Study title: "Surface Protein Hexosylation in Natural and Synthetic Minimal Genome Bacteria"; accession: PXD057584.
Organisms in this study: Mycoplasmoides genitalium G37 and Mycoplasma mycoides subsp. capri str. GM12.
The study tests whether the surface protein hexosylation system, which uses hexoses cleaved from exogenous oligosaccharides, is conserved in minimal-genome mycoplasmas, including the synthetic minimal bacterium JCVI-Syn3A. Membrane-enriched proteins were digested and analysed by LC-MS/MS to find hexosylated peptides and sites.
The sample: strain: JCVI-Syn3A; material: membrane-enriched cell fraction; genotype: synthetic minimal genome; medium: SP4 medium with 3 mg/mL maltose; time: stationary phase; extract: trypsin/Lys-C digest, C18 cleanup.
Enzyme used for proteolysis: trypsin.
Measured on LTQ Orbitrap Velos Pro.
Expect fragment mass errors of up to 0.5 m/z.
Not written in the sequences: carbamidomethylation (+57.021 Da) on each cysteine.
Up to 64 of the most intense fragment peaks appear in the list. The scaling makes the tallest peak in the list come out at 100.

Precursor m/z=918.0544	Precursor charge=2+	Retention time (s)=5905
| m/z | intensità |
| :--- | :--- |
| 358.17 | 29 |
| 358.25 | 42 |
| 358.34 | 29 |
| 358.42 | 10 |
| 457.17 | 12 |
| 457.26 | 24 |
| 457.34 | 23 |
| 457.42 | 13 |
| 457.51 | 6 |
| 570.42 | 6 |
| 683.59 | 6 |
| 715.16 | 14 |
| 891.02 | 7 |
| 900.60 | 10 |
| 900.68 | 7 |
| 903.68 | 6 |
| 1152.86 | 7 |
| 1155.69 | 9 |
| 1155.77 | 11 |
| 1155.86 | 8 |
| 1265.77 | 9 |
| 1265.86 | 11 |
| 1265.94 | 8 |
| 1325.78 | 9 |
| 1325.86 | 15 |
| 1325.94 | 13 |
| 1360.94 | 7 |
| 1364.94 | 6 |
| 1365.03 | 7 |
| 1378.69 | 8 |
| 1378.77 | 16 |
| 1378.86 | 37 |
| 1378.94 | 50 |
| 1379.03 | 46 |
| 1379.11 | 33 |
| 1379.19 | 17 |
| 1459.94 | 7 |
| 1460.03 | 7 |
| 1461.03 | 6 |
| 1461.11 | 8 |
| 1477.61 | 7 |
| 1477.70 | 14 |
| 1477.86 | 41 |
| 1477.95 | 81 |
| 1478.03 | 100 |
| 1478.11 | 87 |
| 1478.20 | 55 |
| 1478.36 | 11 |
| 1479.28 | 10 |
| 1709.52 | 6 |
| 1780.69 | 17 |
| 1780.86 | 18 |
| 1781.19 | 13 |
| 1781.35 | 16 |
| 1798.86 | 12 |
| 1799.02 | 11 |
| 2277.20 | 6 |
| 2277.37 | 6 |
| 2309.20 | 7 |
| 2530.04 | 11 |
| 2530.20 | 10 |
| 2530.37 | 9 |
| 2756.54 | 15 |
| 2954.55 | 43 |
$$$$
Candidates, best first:
#1 VLLALGLTENQIIVPNK - high
Formula: C84H147N21O24
Calculated mass: 1834.0928 Da
Precursor error: +0.8 ppm
Matched intensity: 24%
Bond coverage: 6 of 16
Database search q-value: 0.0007
Observed mass: 1834.094 Da
Residues the ladder does not order: V1-L5, G6-L7, T8-Q11, P15-K17
Peak identities:
* 358.25 = y3
* 457.26 = y4
* 570.42 = y5
* 683.59 = y6
* 1152.86 = b11
* 1155.77 = y10
* 1265.86 = b12
* 1325.86 = y12
* 1360.94 = b13-H2O
* 1378.94 = b13
* 1460.03 = b14-H2O
* 1461.11 = b14-NH3
* 1478.03 = b14